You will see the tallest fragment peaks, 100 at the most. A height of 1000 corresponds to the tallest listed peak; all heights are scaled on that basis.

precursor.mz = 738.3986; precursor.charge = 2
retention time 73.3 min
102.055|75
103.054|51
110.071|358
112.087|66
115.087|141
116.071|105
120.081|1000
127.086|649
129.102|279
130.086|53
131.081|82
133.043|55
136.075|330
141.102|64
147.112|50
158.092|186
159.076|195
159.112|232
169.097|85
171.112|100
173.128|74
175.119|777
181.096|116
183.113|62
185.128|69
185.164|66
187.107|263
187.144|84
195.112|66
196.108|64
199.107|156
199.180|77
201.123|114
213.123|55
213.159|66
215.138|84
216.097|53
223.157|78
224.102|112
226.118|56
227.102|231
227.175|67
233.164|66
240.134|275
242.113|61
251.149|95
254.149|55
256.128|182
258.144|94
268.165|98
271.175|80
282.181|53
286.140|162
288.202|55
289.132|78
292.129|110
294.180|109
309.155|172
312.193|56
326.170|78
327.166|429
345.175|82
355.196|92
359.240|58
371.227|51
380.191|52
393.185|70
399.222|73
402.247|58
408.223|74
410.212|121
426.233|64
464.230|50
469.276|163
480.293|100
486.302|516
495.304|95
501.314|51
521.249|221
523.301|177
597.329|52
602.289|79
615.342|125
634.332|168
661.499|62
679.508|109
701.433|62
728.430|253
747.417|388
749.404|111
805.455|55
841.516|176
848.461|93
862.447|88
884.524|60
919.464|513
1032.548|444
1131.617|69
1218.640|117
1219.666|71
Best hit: ASVSVLGDILGSAMR [very strong]
Modified residues: none; Theoretical neutral mass: 1474.7814 Da; Bond coverage: 11 of 14; Protein match: Alpha-2-macroglobulin isoform X1 (A2M, A0ABM5CPB1); Protein positions: 977-991; Protein's organism: Vicugna pacos; Stretches of unproven order: A1-S2, S12-M14
Marked peaks:
- y1, 175.119
- y9, 919.464
- y10, 1032.548
- b4-H2O, 327.166
- y7, 747.417
- b3-H2O, 240.134
- y5, 521.249
- b2, 159.076
- y1-NH3, 158.092
- y6, 634.332
- LGD internal, 286.140
- y12, 1218.640
- b3, 258.144
- y8, 862.447
- b4, 345.175
- a2, 131.081
- y2-NH3, 289.132
- LGDI internal, 399.222
- y11, 1131.617
- R-NH3 immonium, 112.087
- b5-H2O, 426.233
- GSA internal, 216.097
- ILGS internal, 371.227
- y4, 464.230

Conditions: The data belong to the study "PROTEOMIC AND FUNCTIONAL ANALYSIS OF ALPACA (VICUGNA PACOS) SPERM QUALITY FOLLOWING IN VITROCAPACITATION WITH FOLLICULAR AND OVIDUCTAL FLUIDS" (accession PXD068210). Organism of origin: Vicugna pacos. The study asks how follicular fluid and oviductal fluid from the peri-ovulatory female tract shape alpaca sperm capacitation. Pooled sperm were incubated in Fert-TALP alone or with 20% follicular or oviductal fluid, and sperm function and proteomes were compared. The fluids themselves were also profiled. The runs here are duplicate injections of pooled follicular fluid. Conditions of this sample: material: follicular fluid; time: preovulatory (7-9 mm follicles). The digestion used trypsin. Instrument: Q Exactive, HCD.